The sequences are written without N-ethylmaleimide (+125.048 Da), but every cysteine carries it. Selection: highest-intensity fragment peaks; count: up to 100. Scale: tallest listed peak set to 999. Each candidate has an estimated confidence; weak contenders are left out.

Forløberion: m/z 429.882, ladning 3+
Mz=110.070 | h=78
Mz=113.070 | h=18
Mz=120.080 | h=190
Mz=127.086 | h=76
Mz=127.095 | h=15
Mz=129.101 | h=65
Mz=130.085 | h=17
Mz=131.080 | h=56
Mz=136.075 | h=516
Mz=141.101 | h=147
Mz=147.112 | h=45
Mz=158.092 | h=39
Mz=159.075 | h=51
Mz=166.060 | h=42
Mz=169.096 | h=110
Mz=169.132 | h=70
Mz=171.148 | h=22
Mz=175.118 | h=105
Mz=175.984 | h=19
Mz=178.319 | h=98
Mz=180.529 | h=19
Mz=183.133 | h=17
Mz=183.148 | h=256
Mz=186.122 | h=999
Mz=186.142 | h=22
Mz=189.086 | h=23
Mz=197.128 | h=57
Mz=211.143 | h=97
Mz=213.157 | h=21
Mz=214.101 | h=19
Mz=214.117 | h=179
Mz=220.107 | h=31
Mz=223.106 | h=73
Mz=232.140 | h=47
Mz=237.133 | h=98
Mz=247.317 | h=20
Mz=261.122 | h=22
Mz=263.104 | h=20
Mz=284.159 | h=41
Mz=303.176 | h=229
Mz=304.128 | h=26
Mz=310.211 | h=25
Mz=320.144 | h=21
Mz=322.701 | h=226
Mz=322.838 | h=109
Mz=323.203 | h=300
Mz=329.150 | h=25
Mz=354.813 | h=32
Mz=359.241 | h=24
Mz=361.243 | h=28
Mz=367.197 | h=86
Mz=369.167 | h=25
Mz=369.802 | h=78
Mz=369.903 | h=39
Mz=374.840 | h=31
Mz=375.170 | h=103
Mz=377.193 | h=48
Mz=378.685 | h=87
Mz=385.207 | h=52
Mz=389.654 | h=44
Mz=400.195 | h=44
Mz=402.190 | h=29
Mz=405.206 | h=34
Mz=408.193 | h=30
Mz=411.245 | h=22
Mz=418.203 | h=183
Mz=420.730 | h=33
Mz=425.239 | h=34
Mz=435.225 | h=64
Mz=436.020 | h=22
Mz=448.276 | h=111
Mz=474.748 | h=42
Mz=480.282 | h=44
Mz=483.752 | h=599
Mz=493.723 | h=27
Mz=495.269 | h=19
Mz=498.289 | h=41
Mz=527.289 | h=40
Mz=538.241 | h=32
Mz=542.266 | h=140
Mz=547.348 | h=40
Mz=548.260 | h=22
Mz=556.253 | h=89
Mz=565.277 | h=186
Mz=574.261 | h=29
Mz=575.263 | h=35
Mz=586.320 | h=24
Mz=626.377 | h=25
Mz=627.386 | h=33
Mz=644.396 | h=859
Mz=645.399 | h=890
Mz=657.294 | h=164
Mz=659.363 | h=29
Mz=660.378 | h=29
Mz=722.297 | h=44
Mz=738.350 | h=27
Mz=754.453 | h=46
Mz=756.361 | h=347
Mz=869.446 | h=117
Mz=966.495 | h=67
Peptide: ASYPIVDHTER, almost certain
Modifications: none
Molecular formula: C56H86N16O19
Calculated monoisotopic mass: 1286.6255 Da
Bonds covered: 8 of 10
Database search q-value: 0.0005
Taxon: Rhodotorula toruloides
Order not fixed by the main ion series: A1-S2, T9-E10
Labelled peaks:
ion	m/z
y1	175.118
y3	405.206
y4	542.266
y5	657.294
y5^2	329.150
y6	756.361
y6^2	378.685
y7	869.446
y7^2	435.225
y8	966.495
y8^2	483.752
y8^3	322.838
y9^2	565.277
y9^3	377.193
b2	159.075
y1-17	158.092
y5-18^2	320.144
y6-18	738.350
y8-18^2	474.748
b3-18	304.128
b10-18^2	548.260
a2	131.080
internal PIV	310.211
internal PIVD	425.239
imm(H)	110.070
imm(Y)	136.075
Likely co-fragmented peptide: VHYSSM[+15.9949]FDAGR [z=3] - y2 232.140, b2 237.133, y3 303.176, b3 400.195, y4 418.203, b5 574.261

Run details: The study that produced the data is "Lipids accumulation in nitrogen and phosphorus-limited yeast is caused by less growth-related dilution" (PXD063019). Organisms in this study: Yarrowia lipolytica and Rhodotorula toruloides. Sample details: strain: IFO0880; material: cells; method: label-free data-dependent acquisition, Orbitrap Fusion Lumos. Proteins were digested with trypsin. Tandem mass spectra were obtained by HCD.